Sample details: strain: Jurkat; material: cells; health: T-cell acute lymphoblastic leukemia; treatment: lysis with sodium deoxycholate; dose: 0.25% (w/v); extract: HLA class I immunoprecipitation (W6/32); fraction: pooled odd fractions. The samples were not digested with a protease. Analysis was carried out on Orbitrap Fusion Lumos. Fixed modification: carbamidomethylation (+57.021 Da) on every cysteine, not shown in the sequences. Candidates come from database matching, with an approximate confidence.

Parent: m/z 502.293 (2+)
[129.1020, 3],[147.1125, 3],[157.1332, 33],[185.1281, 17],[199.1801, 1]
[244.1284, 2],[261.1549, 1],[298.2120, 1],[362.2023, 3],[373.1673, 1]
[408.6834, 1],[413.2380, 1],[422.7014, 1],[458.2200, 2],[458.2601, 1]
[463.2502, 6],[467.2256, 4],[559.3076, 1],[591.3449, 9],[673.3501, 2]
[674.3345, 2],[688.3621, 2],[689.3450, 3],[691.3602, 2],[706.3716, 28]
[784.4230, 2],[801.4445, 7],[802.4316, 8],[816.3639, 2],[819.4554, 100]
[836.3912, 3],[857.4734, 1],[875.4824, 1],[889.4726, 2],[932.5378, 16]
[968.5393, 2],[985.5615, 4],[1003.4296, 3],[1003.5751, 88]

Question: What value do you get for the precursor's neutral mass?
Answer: 1002.571 Da, the result of (m/z minus 1.00728) times 2.

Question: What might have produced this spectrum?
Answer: AILDKTTNK
Assignment confidence: secure, 99%
Other possibilities: none

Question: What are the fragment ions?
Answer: 129.10: y1-H2O | 147.11: y1 | 157.13: a2 | 185.13: b2 | 244.13: y2-NH3 | 261.15: y2 | 298.21: b3 | 362.20: y3 | 413.24: b4 | 458.26: y8-NH3²⁺ | 463.25: y4 | 591.34: y5 | 688.36: y6-H2O | 689.35: y6-NH3 | 706.37: y6 | 801.44: y7-H2O | 802.43: y7-NH3 | 819.46: y7 | 857.47: b8 | 932.54: y8 | 1003.58: parent

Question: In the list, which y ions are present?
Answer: y1, y2, y3, y4, y5, y6, y7 and y8.